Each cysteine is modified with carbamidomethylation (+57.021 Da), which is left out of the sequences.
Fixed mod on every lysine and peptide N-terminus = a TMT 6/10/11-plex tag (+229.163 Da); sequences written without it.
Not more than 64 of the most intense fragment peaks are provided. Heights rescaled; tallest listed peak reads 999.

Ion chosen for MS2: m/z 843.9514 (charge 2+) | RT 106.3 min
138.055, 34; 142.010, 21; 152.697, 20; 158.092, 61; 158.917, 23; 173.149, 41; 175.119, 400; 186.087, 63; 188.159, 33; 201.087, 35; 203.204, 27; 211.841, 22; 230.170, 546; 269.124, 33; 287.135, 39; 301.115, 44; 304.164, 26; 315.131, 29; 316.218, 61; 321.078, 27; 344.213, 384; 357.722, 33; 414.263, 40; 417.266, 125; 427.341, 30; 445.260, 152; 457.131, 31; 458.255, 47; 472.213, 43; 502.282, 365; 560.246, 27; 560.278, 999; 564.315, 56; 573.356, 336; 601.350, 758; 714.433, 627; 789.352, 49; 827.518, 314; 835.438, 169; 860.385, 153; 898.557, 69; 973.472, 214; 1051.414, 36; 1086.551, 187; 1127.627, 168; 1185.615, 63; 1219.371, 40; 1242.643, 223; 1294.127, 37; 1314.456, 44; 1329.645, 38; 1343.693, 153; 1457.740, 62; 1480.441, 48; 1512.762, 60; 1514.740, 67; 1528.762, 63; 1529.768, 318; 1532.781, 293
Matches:
1. NTGVILANDANAER | secure, 99%
Modified residues: only the fixed ones; Chemical formula: C67[13C]4H120N21[15N]O25; Mass error: -1.0 ppm; Matched intensity: 81%
Peaks accounted for: y1-17 = 158.09 | y1 = 175.12 | int(AN) = 186.09 | int(AE) = 201.09 | cleaved tag = 230.17 | y2-17 = 287.14 | int(AND) = 301.12 | y2 = 304.16 | int(NAE) = 315.13 | a1 = 316.22 | b1 = 344.21 | a2 = 417.27 | b2 = 445.26 | y4-17 = 472.21 | b3 = 502.28 | y5 = 560.28 | a4 = 573.36 | b4 = 601.35 | b5 = 714.43 | y7 = 789.35 | b6 = 827.52 | p-17(2+) = 835.44 | y8 = 860.39 | b7 = 898.56 | y9 = 973.47 | y10 = 1086.55 | b9 = 1127.63 | y11 = 1185.62 | y12 = 1242.64 | y13 = 1343.69

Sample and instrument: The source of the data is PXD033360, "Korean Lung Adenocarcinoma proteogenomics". Organism(s): Homo sapiens. The proteins were cleaved with trypsin. Measured on Q Exactive (HCD).